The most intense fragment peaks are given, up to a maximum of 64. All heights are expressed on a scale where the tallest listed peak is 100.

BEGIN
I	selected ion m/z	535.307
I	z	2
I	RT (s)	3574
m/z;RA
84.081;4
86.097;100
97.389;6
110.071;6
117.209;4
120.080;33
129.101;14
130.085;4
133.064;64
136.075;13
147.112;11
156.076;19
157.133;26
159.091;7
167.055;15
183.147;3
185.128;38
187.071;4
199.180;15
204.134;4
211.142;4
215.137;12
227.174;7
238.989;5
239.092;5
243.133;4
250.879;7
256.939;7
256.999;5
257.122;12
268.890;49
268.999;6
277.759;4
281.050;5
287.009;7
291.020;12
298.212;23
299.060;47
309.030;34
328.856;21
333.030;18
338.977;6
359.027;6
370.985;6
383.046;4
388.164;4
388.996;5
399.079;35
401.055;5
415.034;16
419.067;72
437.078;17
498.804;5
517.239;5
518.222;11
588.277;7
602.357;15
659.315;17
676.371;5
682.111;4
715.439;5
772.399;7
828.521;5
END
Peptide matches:
* LALLATVMTH: very high, 99%
Mods: none; Elemental formula: C48H84N12O13S; Matched intensity: 27%; Source protein: [PIN+] prion protein RNQ1 (RNQ1, P25367); Location: 94-103; Neutral mass: 1068.599 Da; Peptide ends: one end was not made by the enzyme
Peaks accounted for: imm L/I (86.097), b2+ (185.128), a2+ (157.133), b3+ (298.212), y1+ (156.076), y6+ (659.315), y2+ (257.122), y7+ (772.399), y5+ (588.277), imm H (110.071), y3+ (388.164)

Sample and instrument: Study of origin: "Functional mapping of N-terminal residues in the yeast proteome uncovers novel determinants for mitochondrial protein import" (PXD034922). Sample source (organism): Saccharomyces cerevisiae. Sample conditions: strain: BY4741; material: cells; genotype: ARD1-protein A tagged; treatment: bait Ard1p (NatA); extract: IgG affinity purification of translating ribosomes (sel-TRAP). The peptides result from digestion with trypsin. MS2 spectra: HCD, acquired on Q Exactive.